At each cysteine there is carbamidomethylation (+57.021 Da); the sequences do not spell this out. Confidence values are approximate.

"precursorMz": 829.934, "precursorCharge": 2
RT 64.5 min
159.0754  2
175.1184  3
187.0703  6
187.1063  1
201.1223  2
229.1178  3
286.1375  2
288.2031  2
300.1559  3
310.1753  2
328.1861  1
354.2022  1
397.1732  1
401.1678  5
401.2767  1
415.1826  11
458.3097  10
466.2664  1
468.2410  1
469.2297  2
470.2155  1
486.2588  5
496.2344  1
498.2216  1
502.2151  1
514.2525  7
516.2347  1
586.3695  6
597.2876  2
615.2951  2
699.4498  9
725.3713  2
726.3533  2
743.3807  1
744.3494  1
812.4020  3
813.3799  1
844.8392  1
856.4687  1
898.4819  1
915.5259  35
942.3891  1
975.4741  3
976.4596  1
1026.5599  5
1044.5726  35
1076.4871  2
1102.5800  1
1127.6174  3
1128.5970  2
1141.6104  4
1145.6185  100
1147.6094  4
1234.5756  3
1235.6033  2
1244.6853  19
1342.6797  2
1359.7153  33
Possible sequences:
* GEIDVTESELQGLLR	99%
Modifications: none | Elemental formula: C70H119N19O27 | Calculated monoisotopic mass: 1657.8523 Da | Intensity explained: 83% | Backbone bonds with an ion: 11 of 14 | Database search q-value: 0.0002 | Protein match: Pipsqueak, isoform O (psq, A0A6M3Q7H0) | Precursor neutral mass: 1657.853 Da | Order not fixed by the main ion series: G1-E2, S8-E9, G12-L13
Fragment matches: 159.0754 a2, 175.1184 y1, 187.0703 b2, 201.1223 internal-VT, 229.1178 internal-ID, 288.2031 y2, 300.1559 b3, 328.1861 internal-IDV, 397.1732 b4-H2O, 415.1826 b4, 458.3097 y4, 496.2344 b5-H2O, 514.2525 b5, 586.3695 y5, 597.2876 b6-H2O, 615.2951 b6, 699.4498 y6, 744.3494 b7, 915.5259 y8, 1026.5599 y9-H2O, 1044.5726 y9, 1127.6174 y10-H2O, 1128.5970 y10-NH3, 1145.6185 y10, 1244.6853 y11, 1342.6797 y12-NH3, 1359.7153 y12
Likely co-fragmented peptide: DKELGTVIGIDLGTTYSCVGVYK, 3+, precursor 830.09. Ions: 310.1753 y2, 466.2664 y4, 486.2588 b4, 812.4020 y7, 1141.6104 b11, 1234.5756 y11

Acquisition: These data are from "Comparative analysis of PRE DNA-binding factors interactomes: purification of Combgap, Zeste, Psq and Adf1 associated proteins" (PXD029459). The specimen is from Drosophila melanogaster. Sample details: strain: S2 cells; material: nuclear extract; extract: immunoprecipitation eluate. Proteolysis was carried out with trypsin. Instrument = Orbitrap Fusion Lumos.